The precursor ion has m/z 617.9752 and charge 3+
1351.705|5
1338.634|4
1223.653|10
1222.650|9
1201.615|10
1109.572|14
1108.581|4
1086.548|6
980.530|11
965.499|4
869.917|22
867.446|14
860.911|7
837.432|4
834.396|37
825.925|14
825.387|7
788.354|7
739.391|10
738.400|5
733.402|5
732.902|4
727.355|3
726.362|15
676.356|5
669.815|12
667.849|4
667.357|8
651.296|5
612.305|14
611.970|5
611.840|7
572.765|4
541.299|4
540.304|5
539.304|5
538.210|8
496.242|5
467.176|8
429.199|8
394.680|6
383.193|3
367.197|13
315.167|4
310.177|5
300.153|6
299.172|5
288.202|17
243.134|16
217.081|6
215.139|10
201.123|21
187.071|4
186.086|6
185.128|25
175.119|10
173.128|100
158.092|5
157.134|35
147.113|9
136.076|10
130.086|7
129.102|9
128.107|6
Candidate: LASELDHVQEVLEGYK plus a sodium ion in place of a proton (+21.982 Da), site not determined
How sure: 0.90
Could also be: none close
Measured neutral mass: 1850.904 Da
Fragment assignments: {"129.102": "y1-H2O", "130.086": "y1-NH3", "136.076": "imm Y", "147.113": "y1", "157.134": "a2", "185.128": "b2", "187.071": "int EG", "215.139": "int EL-CO", "217.081": "int SE", "243.134": "int EL", "300.153": "int LEG", "310.177": "y2", "367.197": "y3", "383.193": "b4-H2O", "394.680": "b7++", "467.176": "int SELD[Cation:Na]", "496.242": "y4", "572.765": "b10++", "611.970": "precursor-H2O+++", "612.305": "precursor-NH3+++", "651.296": "b6", "669.815": "y11++", "726.362": "y12++", "788.354": "b7", "825.387": "y14-H2O++", "834.396": "y14++", "837.432": "y7", "860.911": "y15-H2O++", "869.917": "y15++", "965.499": "y8", "1201.615": "y10", "1338.634": "y11"}

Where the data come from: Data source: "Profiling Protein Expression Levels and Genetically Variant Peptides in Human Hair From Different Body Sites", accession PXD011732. Taxon: Homo sapiens. The protease here was trypsin. Data were collected with HCD fragmentation on Q Exactive.